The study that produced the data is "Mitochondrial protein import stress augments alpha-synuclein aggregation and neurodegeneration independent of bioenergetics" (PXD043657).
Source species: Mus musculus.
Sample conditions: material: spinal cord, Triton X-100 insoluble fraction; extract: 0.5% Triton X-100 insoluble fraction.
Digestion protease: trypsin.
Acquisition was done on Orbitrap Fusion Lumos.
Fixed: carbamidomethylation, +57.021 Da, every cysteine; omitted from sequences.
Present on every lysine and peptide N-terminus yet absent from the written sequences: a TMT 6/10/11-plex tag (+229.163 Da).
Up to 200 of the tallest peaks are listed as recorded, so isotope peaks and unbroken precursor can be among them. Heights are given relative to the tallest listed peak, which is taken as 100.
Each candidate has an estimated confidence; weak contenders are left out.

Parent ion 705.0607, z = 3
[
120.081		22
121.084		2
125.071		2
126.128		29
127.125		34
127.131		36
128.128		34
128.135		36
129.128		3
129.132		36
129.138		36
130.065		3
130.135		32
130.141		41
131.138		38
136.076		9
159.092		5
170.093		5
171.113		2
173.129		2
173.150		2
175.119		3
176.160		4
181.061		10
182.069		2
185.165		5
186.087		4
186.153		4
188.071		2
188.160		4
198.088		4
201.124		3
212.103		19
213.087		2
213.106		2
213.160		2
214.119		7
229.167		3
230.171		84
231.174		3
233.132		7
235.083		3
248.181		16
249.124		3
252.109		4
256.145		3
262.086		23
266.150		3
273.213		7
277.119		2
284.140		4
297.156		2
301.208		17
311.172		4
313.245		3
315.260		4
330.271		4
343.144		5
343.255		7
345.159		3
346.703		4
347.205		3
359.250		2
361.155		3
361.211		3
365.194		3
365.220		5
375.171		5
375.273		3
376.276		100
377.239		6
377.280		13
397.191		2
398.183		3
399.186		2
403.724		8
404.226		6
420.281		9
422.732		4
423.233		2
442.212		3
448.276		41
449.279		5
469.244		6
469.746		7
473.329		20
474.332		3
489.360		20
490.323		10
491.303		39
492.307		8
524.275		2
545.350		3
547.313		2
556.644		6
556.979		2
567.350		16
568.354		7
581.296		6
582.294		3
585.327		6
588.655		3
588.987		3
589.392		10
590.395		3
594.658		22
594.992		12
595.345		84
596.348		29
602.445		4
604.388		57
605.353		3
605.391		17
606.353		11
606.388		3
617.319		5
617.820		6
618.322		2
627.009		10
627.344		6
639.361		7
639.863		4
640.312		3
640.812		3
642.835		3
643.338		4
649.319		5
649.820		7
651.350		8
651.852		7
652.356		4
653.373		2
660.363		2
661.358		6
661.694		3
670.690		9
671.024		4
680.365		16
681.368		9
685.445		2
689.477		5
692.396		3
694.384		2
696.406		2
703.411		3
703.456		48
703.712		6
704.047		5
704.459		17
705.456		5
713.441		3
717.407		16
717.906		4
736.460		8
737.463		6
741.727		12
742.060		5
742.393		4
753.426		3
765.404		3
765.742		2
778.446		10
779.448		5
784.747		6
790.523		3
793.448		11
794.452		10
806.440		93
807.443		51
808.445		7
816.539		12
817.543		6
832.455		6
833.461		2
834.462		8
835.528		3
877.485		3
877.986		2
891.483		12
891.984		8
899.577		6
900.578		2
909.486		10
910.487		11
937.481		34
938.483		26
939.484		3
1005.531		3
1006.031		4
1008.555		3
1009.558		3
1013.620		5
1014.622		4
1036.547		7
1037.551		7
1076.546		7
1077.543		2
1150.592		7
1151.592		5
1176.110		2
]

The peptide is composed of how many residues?
Residues: 14.

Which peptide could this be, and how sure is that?
AFFPNMVNM[Oxidation]IVLDK
P(correct): 99%

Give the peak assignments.
m/z 376.276: y1
m/z 491.303: y2
m/z 604.388: y3
m/z 703.456: y4
m/z 816.539: y5
m/z 301.208: b1
m/z 448.276: b2
m/z 595.345: b3
m/z 692.396: b4
m/z 806.440: b5
m/z 937.481: b6
m/z 1036.547: b7
m/z 1150.592: b8
m/z 359.250: y1-NH3
m/z 685.445: y4-H2O
m/z 899.577: y6-CH4SO
m/z 1013.620: y7-CH4SO
m/z 273.213: a1
m/z 420.281: a2
m/z 567.350: a3
m/z 778.446: a5
m/z 909.486: a6
m/z 1008.555: a7
m/z 185.165: int(IV-CO)
m/z 212.103: int(PN)
m/z 213.160: int(IV)
m/z 214.119: int(VN)
m/z 262.086: int(NM[Oxidation])
m/z 343.144: int(PNM)
m/z 345.159: int(NMV)
m/z 361.155: int(VNM[Oxidation])
m/z 375.171: int(NM[Oxidation]I)
m/z 442.212: int(PNMV)
m/z 120.081: imm(F)
m/z 230.171: tag ion
m/z 126.128: reporter ion
m/z 127.125: reporter ion
m/z 127.131: reporter ion
m/z 128.128: reporter ion
m/z 128.135: reporter ion
m/z 129.128: reporter ion
m/z 129.132: reporter ion
m/z 129.138: reporter ion
m/z 130.135: reporter ion
m/z 130.141: reporter ion
m/z 131.138: reporter ion
m/z 121.084: imm(F)+i
m/z 213.106: int(PN)+i
m/z 231.174: tag ion+i
m/z 377.280: y1+i
m/z 449.279: b2+i
m/z 492.307: y2+i
m/z 568.354: a3+i
m/z 596.348: b3+i
m/z 605.391: y3+i
m/z 704.459: y4+i
m/z 705.456: y4+2i
m/z 779.448: a5+i
m/z 807.443: b5+i
m/z 808.445: b5+2i
m/z 817.543: y5+i
m/z 900.578: y6-CH4SO+i
m/z 910.487: a6+i
m/z 938.483: b6+i
m/z 939.484: b6+2i
m/z 1009.558: a7+i
m/z 1014.622: y7-CH4SO+i
m/z 1037.551: b7+i
m/z 1151.592: b8+i

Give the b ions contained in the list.
b1, b2, b3, b4, b5, b6, b7 and b8.

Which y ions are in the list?
y1, y2, y3, y4 and y5.